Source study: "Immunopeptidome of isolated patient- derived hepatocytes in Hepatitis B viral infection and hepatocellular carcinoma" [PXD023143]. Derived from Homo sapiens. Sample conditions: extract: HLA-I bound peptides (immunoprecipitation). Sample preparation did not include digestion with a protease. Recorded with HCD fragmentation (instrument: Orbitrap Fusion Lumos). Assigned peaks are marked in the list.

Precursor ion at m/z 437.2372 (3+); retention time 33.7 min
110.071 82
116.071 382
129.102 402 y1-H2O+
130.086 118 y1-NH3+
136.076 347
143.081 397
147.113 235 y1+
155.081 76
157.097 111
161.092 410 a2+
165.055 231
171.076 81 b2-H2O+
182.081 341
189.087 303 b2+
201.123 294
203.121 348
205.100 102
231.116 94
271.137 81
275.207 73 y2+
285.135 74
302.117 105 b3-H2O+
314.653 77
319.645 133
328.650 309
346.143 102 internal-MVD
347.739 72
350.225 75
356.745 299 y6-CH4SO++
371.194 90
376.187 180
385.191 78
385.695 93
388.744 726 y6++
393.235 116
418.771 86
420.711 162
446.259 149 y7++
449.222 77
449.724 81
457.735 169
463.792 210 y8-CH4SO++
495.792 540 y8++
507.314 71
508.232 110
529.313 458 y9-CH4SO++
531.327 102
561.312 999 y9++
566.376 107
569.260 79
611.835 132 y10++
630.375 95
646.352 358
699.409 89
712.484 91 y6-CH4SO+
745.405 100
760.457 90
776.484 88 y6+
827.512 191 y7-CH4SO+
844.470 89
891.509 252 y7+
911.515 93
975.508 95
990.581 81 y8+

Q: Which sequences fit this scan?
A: STMVDVRVM(ox)KK
Certainty: almost certain

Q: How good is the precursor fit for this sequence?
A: Calc. m/z 437.2371, error +0.3 ppm.

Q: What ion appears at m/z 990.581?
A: m/z 990.581 corresponds to y8+, i.e. the last 8 residues (VDVRVMKK), charge 1+.

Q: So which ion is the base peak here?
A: The ion y9++ gives the peak at m/z 561.312; it corresponds to the last 9 residues (MVDVRVMKK), charge 2+.

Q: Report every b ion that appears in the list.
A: b2.